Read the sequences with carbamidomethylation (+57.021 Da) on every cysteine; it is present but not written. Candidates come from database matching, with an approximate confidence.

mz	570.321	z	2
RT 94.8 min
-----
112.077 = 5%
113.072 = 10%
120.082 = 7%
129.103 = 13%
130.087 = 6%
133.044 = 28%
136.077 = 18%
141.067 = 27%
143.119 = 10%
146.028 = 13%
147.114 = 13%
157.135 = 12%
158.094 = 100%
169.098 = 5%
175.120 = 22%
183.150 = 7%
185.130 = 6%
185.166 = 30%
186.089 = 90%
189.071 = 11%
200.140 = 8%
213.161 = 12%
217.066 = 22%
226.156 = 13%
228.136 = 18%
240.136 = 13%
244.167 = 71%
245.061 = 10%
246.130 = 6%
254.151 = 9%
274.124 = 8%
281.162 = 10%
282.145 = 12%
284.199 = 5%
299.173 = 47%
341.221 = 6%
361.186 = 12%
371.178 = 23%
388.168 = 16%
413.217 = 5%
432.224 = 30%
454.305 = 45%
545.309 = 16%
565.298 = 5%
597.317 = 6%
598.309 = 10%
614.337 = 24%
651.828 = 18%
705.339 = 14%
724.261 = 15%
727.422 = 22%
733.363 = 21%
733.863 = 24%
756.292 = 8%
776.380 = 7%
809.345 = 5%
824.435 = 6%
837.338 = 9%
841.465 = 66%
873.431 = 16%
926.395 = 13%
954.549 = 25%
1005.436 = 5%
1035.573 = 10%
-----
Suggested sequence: NAINLCPLPK, 99%
Intensity explained: 59%; Bond coverage: 7 of 9; From protein: Fructose-bisphosphate aldolase B (ALDOB, P05062); Species: Homo sapiens; Stretches of unproven order: N1-A2, P7-L8
Peak labels:
- 147.11: y1
- 244.17: y2
- 454.31: y4
- 614.34: y5
- 727.42: y6
- 841.47: y7
- 954.55: y8
- 186.09: b2
- 299.17: b3
- 413.22: b4
- 129.10: y1-H2O
- 130.09: y1-NH3
- 226.16: y2-H2O
- 824.44: y7-NH3
- 281.16: b3-H2O
- 282.15: b3-NH3
- 158.09: a2
- 157.14: internal AI-CO
- 185.13: internal AI
- 200.14: internal IN-CO
- 228.14: internal IN
- 246.13: internal LC-CO
- 274.12: internal LC
- 341.22: internal INL
- 371.18: internal LCP
- 388.17: internal NLC
- 133.04: imm(C(cam))

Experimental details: Source species: Homo sapiens. Experimental condition: method: Q Exactive, LC-MS/MS. How were the ions fragmented? By HCD.